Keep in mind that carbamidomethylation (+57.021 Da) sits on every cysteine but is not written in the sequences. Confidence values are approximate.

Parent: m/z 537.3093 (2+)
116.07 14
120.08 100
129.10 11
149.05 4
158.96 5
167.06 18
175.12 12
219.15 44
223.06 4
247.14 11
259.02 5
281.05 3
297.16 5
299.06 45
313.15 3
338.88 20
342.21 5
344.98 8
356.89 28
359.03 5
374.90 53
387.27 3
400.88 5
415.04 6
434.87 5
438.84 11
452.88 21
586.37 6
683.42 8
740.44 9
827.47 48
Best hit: FVSGPAQVIR (0.99)
Molecular formula: C49H80N14O13
Monoisotopic mass: 1072.6029 Da
Mass error: +1.0 ppm
From protein: Ethylmalonyl-CoA decarboxylase (Echdc1, Q6AYG5)
Taxon: Rattus norvegicus
Observed mass: 1072.604 Da
Peptide ends: one end was not made by the enzyme
Residues the ladder does not order: F1-V2, A6-Q7, V8-I9
Assigned peaks: immonium F 120.08, y8 827.47, a2 219.15, y1 175.12, b2 247.14, y7 740.44, y6 683.42, y5 586.37, internal-PAQ 297.16, y6++ 342.21, internal-SGPA 313.15, y3 387.27

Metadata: The sample analysed here came from Rattus norvegicus. Recorded for this sample: method: nanoLC-MS/MS, data-dependent acquisition, label-free. Digestion: trypsin.